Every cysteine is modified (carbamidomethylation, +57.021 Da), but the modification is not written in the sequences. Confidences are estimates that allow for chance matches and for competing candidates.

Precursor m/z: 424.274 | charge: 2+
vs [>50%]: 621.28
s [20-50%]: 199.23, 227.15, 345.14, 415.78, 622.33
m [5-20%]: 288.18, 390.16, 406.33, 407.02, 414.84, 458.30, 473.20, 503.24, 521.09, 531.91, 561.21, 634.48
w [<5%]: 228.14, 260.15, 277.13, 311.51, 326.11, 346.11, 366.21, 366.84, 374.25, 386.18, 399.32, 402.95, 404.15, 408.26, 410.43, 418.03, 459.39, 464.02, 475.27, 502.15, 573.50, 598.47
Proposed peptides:
  LLVFSLR (fair)
Labelled peaks: y2+ 288.18; y5+ 621.28; b2+ 227.15; b3+ 326.11; b4+ 473.20; a2+ 199.23; y5+ isotope 622.33

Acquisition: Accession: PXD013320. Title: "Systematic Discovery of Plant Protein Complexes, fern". Source species: Ceratopteris richardii. Conditions of this sample: run type: fraction series; material: frond extract; extract: native extract, size exclusion chromatography. The enzyme used for digestion was trypsin. The instrument was Orbitrap Fusion. Low-resolution MS/MS; allow 0.5 m/z on fragment masses.